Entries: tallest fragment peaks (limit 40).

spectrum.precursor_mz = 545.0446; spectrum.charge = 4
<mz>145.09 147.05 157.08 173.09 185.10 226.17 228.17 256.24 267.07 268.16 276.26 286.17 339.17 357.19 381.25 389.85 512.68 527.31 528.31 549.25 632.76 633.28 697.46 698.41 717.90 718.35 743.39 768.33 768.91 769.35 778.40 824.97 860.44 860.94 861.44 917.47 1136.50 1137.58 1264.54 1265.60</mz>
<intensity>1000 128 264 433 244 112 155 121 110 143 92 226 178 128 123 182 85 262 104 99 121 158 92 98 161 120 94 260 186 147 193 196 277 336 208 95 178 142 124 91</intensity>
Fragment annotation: 147.05 y1, 778.40 y6, 389.85 y6++, 1136.50 y9, 1264.54 y10, 632.76 y10++, 717.90 y12++, 768.33 y13++, 824.97 y14++, 860.94 y15++, 917.47 y16++, 173.09 b2, 743.39 b8, 145.09 a2, 1137.58 y9 M+1, 1265.60 y10 M+1
Matches:
  TATALALTAVKNEDQREFAK - 0.99
Theoretical neutral mass: 2176.1488 Da
Share of listed intensity explained: 50%
Cleavages seen: 10 of 19
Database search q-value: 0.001
From protein: 60S ribosomal protein L7a (CHLRE_12g529651v5, A0A2K3D4Q4)
Position in protein: 127-146
Species: Chlamydomonas reinhardtii
Neutral mass: 2176.149 Da
Residues the ladder does not order: T1-A2, T3-A4, A9-V10, N12-D14, Q15-A19

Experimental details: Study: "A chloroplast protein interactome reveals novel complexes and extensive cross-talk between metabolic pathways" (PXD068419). The sample was obtained from Chlamydomonas reinhardtii. Affinity purification-mass spectrometry of Venus-3xFLAG-tagged chloroplast proteins in Chlamydomonas reinhardtii was used to map chloroplast protein-protein interactions. Each tagged bait line was purified twice from independently grown cultures, and co-purifying proteins were identified by LC-MS/MS. The sample: material: cells; genotype: expressing Venus-3xFLAG-tagged chloroplast protein; treatment: anti-FLAG affinity purification; medium: TP medium, air bubbling, 150 umol photons m-2 s-1 light; extract: FLAG pull-down eluate, in-gel tryptic digest. Enzymatic digestion was performed using trypsin. The spectra were recorded on Orbitrap Fusion Lumos. Expect fragment mass errors of up to 0.5 m/z.